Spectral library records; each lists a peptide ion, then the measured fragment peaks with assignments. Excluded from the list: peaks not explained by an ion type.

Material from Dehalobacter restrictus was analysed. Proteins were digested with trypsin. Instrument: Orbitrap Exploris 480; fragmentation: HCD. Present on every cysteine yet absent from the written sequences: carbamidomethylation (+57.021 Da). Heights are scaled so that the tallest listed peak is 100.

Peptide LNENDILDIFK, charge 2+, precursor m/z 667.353
120.081 12 immonium F
129.102 8 y1-H2O
130.086 5 y1-NH3
147.113 12 y1
200.140 6 a2
228.135 100 b2
276.172 3 y2-H2O
294.181 24 y2
357.177 3 b3
359.120 13 END internal
407.265 13 y3
472.204 6 ENDI internal
522.293 8 y4
569.219 5 b5-NH3
1106.572 33 y9
Assignment confidence: secure

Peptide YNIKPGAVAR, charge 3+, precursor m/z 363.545
136.076 100 immonium Y
155.081 2 PG internal
175.119 7 y1
200.139 21 NI-CO internal
226.118 3 PGA internal
228.134 4 NI internal
229.130 2 y2-NH3
242.185 2 IK internal
246.156 7 y2
250.119 1 a2
261.088 2 b2-NH3
277.155 2 y6-NH3++
278.114 4 b2
285.672 11 y6++
325.186 2 PGAV internal
341.207 2 y7-NH3++
345.225 5 y3
349.719 10 y7++
396.225 1 PGAVA internal
416.261 3 y4
454.770 2 y9-NH3++
463.282 4 y9++
473.283 12 y5
553.310 3 y6-NH3
570.335 98 y6
681.405 1 y7-NH3
698.431 11 y7
Assignment confidence: secure

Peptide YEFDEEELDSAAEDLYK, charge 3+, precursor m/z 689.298
120.081 21 immonium F
129.102 13 y1-H2O
130.086 12 y1-NH3
131.081 15 SA-CO internal
136.076 70 immonium Y
147.113 25 y1
159.076 9 SA internal
201.087 7 AE internal
201.123 11 LD-CO internal
229.118 19 LD internal
241.082 12 EE-H2O internal
245.077 22 DE internal
259.093 18 EE internal
263.103 12 FD internal
265.119 43 a2
293.114 49 b2
310.176 36 y2
316.114 25 AED internal
358.161 9 ELD internal
374.120 10 DEE internal
387.151 7 AAED internal
388.133 7 EEE internal
392.146 19 EFD internal
423.260 20 y3
429.198 9 AEDL internal
440.181 9 b3
521.187 17 EFDE internal
538.287 28 y4
555.208 17 b4
667.329 34 y5
684.247 16 b5
738.366 100 y6
795.276 12 b6-H2O
809.403 42 y7
813.293 22 b6
896.435 51 y8
924.324 7 b7-H2O
942.337 29 b7
993.452 16 y9-H2O
1011.463 53 y9
1106.532 7 y10-H2O
1124.548 8 y10
Assignment confidence: secure

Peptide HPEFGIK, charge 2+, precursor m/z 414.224
110.071 100 immonium H
120.081 3 immonium F
129.102 17 y1-H2O
130.086 23 y1-NH3
147.113 20 y1
199.108 3 PE-CO internal
227.103 10 PE internal
235.119 13 b2
260.197 2 y2
317.218 5 y3
334.139 2 EFG internal
345.695 6 y6++
346.151 10 b3-H2O
364.162 2 b3
374.171 4 PEF internal
405.219 5 precursor-H2O++
431.192 11 PEFG internal
464.286 13 y4
493.217 1 b4-H2O
511.229 2 b4
540.256 3 a5
544.276 5 PEFGI internal
550.240 9 b5-H2O
568.251 14 b5
575.319 1 y5-H2O
593.329 5 y5
653.341 6 a6
663.324 5 b6-H2O
672.371 2 y6-H2O
681.335 3 b6
690.381 37 y6
Assignment confidence: secure